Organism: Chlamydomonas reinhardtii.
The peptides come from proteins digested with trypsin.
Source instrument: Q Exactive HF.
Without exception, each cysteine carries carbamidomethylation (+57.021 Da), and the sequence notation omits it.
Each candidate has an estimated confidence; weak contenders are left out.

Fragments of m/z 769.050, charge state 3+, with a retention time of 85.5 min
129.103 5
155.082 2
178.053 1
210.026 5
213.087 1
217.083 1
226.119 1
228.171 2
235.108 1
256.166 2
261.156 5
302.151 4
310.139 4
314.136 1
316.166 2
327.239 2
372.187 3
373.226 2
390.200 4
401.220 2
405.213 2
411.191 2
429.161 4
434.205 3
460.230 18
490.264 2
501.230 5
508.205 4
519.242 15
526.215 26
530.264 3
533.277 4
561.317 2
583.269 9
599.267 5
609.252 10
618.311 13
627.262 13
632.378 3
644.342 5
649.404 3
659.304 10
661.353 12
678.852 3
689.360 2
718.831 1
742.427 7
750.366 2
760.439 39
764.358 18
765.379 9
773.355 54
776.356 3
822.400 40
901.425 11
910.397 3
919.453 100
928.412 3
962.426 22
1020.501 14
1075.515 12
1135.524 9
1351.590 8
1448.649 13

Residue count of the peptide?
Residue count: 21.

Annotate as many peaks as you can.
y1-H2O 129.103 | internal PG 155.082 | internal PD 213.087 | internal DT 217.083 | internal QP 226.119 | b2 228.171 | internal SF 235.108 | y2 261.156 | internal PGF 302.151 | internal PPD 310.139 | internal PDT 314.136 | b3 327.239 | y3-H2O 372.187 | y3 390.200 | internal PGFV 401.220 | internal VSFA 405.213 | internal PPDT 411.191 | internal PDTD 429.161 | internal SFAQ 434.205 | y8++ 460.230 | y4-H2O 501.230 | y4 519.242 | internal PPDTD 526.215 | internal PGFVE 530.264 | y5 618.311 | internal PPDTDT 627.262 | b6 632.378 | internal PGFVEE 659.304 | b7-H2O 742.427 | b7 760.439 | y14-H2O++ 764.358 | y6 765.379 | y14++ 773.355 | y7 822.400 | y8 919.453 | y9 1020.501 | y10 1135.524 | y13 1448.649

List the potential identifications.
{"VKVSFAQPPDTDTPGFVEENK": 0.99}

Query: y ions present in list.
y2, y3, y4, y5, y6, y7, y8, y9, y10, y13 and y14.

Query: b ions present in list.
b2, b3, b6 and b7.